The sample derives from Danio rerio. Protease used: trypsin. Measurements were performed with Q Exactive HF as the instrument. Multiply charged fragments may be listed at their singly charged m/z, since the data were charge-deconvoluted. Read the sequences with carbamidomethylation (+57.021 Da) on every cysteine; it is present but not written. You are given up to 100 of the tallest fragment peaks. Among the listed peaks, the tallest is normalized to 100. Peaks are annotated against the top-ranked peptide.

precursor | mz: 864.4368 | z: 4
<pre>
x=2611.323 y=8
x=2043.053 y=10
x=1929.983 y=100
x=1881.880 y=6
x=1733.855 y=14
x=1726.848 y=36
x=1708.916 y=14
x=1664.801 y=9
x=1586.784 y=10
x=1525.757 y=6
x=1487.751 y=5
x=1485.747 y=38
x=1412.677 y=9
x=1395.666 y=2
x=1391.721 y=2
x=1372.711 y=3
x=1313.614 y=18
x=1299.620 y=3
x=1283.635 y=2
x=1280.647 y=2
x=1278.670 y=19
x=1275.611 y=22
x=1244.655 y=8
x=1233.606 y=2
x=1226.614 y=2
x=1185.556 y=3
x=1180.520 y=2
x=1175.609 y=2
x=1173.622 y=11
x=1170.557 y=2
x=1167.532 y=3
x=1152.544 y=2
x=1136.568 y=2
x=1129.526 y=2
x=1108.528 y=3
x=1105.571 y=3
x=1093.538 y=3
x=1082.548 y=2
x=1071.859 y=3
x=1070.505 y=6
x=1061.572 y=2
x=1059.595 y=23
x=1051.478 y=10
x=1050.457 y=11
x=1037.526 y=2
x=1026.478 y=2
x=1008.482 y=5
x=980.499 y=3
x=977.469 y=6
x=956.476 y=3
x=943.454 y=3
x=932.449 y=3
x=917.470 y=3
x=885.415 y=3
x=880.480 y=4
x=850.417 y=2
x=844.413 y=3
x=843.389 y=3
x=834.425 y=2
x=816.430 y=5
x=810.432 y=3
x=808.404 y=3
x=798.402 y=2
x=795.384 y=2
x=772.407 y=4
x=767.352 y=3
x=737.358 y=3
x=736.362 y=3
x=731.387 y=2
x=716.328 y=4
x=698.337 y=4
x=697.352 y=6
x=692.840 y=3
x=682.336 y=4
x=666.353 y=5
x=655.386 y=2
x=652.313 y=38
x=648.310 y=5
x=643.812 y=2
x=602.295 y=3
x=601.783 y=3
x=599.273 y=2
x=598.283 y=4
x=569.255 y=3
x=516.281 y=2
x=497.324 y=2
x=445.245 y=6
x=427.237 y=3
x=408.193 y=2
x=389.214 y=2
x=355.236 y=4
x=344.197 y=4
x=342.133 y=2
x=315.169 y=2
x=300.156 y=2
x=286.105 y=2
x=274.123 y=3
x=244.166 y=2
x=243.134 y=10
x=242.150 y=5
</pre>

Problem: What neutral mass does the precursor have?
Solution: Applying (m/z − 1.00728) × 4 yields 3453.718 Da.

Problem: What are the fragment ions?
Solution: y17 = 1929.983 | y13 = 1485.747 | y5 = 652.313 | y11 = 1275.611 | b11 = 1313.614 | y15 = 1733.855 | y9 = 1050.457 | y14 = 1586.784 | b2 = 243.134 | y18 = 2043.053 | b12 = 1412.677 | y23 = 2611.323 | b9 = 1070.505 | b13 = 1525.757 | internal-PVFT = 445.245 | b11-H2O++ = 648.310 | a7 = 816.430 | b6 = 716.328 | b12-NH3++ = 698.337 | internal-PVF = 344.197 | y17-H2O++ = 956.476 | internal-PEDQV = 569.255 | b7 = 844.413 | b10-H2O = 1167.532 | b10 = 1185.556 | y6 = 767.352 | internal-PED = 342.133 | b12-NH3 = 1395.666 | b3 = 300.156 | internal-PVFTPL = 655.386 | y3 = 408.193

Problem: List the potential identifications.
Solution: IEGETWKPEDQVLPVFTPLPKPGEDPFCTK, very high, 99%

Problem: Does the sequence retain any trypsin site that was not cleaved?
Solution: Missed sites: 0.